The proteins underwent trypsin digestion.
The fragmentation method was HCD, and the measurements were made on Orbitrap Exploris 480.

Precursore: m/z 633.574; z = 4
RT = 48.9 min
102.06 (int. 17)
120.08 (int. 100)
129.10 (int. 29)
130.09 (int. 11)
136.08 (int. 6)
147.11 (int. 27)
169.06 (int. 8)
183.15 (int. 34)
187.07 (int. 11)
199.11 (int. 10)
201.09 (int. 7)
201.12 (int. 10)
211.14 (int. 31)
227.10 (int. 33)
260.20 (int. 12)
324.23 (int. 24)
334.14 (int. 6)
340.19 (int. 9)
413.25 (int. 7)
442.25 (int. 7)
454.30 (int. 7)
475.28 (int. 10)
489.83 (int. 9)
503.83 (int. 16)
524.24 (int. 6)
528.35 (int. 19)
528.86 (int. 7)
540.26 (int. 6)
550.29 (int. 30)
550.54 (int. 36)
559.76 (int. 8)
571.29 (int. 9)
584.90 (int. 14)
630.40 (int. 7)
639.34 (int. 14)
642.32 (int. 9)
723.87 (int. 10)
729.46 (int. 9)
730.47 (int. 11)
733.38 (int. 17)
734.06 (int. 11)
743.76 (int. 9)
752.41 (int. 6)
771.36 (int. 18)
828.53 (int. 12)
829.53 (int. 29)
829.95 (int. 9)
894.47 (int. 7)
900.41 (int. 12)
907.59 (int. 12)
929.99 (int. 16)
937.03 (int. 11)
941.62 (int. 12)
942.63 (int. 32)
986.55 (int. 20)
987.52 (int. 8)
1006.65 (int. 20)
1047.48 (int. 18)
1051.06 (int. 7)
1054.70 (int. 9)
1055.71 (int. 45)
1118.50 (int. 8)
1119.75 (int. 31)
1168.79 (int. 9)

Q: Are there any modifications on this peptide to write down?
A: No, none to report.

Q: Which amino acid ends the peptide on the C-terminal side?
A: Lysine, i.e. K.

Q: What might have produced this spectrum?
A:
#1 EGFPEIAEVLKSIAFEEAEHASK (high, 99%)

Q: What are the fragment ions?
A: 102.06: a1, 120.08: imm F, 129.10: y1-18, 130.09: y1-17, 147.11: y1, 169.06: b2-18, 187.07: b2, 334.14: b3, 340.19: internal PEI, 442.25: y4, 524.24: y9^2, 540.26: internal PEIAE, 550.29: y20^4, 550.54: y20^4 M+1, 559.76: y10^2, 571.29: y5, 639.34: internal PEIAEV, 642.32: y6, 723.87: y13^2, 733.38: y20^3, 771.36: y7, 829.95: y15^2, 894.47: y16^2, 900.41: y8, 929.99: y17^2, 1047.48: y9, 1051.06: y19^2, 1118.50: y10